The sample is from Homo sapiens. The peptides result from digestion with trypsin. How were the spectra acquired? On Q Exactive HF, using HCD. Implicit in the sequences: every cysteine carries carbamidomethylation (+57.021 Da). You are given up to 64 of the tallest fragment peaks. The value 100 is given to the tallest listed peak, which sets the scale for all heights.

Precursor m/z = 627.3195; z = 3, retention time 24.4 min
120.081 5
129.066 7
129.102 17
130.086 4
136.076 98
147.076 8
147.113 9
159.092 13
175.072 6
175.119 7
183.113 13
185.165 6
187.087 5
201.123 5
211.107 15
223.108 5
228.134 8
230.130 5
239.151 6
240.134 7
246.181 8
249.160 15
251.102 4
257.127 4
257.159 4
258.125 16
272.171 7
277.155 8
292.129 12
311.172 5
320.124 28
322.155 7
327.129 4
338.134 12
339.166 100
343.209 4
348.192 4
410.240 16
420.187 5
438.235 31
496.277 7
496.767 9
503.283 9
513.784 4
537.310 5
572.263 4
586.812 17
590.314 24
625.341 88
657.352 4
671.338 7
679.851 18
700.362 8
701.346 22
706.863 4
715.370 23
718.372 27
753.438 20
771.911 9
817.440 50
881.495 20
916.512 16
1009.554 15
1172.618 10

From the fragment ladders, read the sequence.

The precursor has m/z 627.3195 and charge 3+, which gives a neutral mass of 1878.937 Da.

y series, read from the C-terminus, beginning at water plus a proton (19.018):
y1 175.119: +156.101 = R
y2 272.171: +97.052 = P
y3 343.209: +71.038 = A
y ion 625.341: +282.132 = an unassigned stretch
y ion 753.438: +128.097 = K
y ion 881.495: +128.057 = Q
y ion 1009.554: +128.059 = Q
y ion 1172.618: +163.064 = Y
Difference between MH+ and the last y ion: 707.33 = an unassigned stretch

b ions in order from the N-terminus, measured from a proton (1.007):
b2 175.072: +174.065 = perhaps S + S
b3 338.134: +163.062 = Y

Between the cleavages of b 338.134 and y 1172.618, by the precursor mass: 370.20 = an unassigned stretch

Together the steps give <gap 174.065>Y<gap 370.20>YQQK<gap 282.132>APR, with each open stretch written as its mass.

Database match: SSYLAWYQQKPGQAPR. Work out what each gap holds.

174.065 Da is SS, whose residues add up to 174.064.
370.20 Da is LAW, whose residues add up to 370.200.
282.132 Da is PGQ, whose residues add up to 282.133.
Its calculated mass is 1878.938 Da, and the precursor gives 1878.937.

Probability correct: 0.99
Explained peaks: imm(Y) 136.08 | a2 147.08 | imm(W) 159.09 | b2 175.07 | y1 175.12 | int. SY-CO 223.11 | int. AW-CO 230.13 | int. YL-CO 249.16 | int. SY 251.10 | int. QQ 257.13 | int. QK 257.16 | int. AW 258.13 | y2 272.17 | int. YL 277.16 | int. YQ 292.13 | b3-H2O 320.12 | b3 338.13 | y3 343.21 | int. YLA 348.19 | int. YQQ 420.19 | y9-NH3++ 496.77 | y10++ 586.81 | y6 625.34 | y11-NH3++ 671.34 | y11++ 679.85 | y12-NH3++ 706.86 | y12++ 715.37 | y7 753.44 | y13++ 771.91 | y8 881.50 | y9 1009.55 | y10 1172.62